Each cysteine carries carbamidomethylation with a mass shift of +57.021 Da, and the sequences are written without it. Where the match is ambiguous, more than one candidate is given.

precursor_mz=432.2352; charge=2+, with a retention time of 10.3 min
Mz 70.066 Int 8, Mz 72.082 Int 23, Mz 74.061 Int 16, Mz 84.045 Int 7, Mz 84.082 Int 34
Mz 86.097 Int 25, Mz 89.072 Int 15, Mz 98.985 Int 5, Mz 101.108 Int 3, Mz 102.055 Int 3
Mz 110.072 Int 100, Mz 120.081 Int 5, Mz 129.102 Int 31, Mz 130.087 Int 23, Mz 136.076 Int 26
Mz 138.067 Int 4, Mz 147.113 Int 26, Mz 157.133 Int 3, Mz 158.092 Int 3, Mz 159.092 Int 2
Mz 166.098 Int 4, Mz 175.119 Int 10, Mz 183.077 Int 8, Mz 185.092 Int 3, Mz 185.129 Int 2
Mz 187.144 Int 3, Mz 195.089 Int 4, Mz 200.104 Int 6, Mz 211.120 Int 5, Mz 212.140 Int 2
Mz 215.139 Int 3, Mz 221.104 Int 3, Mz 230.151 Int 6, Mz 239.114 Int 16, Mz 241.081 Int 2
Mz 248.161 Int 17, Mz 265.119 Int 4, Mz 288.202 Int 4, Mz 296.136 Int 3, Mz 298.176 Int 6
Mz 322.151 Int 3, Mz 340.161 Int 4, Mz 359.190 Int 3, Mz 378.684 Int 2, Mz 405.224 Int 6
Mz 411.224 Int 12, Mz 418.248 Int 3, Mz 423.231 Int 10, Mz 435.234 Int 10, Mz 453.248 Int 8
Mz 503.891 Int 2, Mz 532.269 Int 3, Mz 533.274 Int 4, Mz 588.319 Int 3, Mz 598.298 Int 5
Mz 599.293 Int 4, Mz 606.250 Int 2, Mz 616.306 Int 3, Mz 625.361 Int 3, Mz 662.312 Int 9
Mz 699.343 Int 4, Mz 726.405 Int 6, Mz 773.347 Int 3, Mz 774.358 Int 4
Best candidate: HTTIYTK
Reliability: very strong, 99%
Modified residues: none
Precursor mass error: +1.1 ppm
Neutral mass: 862.456 Da
What each peak is:
immonium T 74.061
immonium K-NH3 84.082
immonium L/I 86.097
immonium K 101.108
immonium H 110.072
y1-H2O 129.102
y1-NH3 130.087
immonium Y 136.076
y1 147.113
int(TI-CO) 187.144
a2 211.120
int(TI) 215.139
b2-H2O 221.104
y2-H2O 230.151
b2 239.114
y2 248.161
int(YT) 265.119
b3-H2O 322.151
b3 340.161
y3 411.224
precursor-H2O++ 423.231
b4-H2O 435.234
b4 453.248
a5 588.319
b5-H2O 598.298
b5 616.306
y5 625.361
b6-H2O 699.343
y6 726.405

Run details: Enzymatic digestion was performed using trypsin. Spectra were acquired by HCD fragmentation.